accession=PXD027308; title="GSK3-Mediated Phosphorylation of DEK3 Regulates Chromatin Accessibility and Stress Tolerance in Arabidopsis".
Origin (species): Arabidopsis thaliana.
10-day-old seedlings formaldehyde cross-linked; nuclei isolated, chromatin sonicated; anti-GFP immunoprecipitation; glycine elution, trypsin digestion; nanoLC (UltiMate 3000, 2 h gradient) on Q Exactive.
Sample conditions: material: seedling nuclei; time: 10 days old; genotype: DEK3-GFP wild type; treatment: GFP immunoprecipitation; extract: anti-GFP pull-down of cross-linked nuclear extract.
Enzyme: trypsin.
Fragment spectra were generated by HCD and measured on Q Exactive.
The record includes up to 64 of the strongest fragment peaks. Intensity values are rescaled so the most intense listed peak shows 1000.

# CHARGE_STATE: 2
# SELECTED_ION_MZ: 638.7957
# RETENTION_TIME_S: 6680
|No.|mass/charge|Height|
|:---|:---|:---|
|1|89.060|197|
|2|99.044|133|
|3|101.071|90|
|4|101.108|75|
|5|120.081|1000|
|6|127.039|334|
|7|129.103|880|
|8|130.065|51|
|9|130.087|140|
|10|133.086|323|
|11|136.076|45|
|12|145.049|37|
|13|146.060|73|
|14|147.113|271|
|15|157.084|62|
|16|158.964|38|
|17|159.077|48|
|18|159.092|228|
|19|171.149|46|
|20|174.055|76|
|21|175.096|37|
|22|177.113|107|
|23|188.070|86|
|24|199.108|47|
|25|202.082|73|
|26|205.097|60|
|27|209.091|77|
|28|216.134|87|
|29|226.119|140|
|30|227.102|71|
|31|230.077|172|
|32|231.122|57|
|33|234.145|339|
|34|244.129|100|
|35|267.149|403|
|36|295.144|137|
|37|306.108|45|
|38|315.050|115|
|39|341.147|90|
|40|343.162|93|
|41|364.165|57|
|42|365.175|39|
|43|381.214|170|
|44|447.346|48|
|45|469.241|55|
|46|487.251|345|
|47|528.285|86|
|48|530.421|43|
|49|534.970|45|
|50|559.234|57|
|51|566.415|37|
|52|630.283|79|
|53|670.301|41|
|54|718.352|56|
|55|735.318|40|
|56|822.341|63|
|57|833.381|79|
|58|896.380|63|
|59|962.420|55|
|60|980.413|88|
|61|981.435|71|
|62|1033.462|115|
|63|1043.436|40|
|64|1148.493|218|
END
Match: KDAEDW[+3.9949]FFSK
Chance of being right: 90%
Modifications: oxidation to kynurenine on W6 | Precursor mass error: -0.3 ppm | Explained intensity: 58% | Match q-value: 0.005 | Protein match: Keratin, type I cytoskeletal 17 (KRT17, Q04695) | Species: Homo sapiens | Order taken from the database: none
Assigned peaks:
* 101.108 = a(1)
* 120.081 = F immonium
* 129.103 = y(1)-H2O
* 130.087 = y(1)-NH3
* 147.113 = y(1)
* 159.092 = W immonium
* 216.134 = a(2)
* 226.119 = b(2)-H2O
* 227.102 = b(2)-NH3
* 234.145 = y(2)
* 244.129 = b(2)
* 267.149 = int FF-CO
* 295.144 = int FF
* 306.108 = int DW[+3.9949]
* 381.214 = y(3)
* 528.285 = y(4)
* 559.234 = b(5)
* 630.283 = prec-NH3^2
* 718.352 = y(5)
* 833.381 = y(6)
* 896.380 = b(7)
* 962.420 = y(7)
* 1033.462 = y(8)
* 1043.436 = b(8)
* 1148.493 = y(9)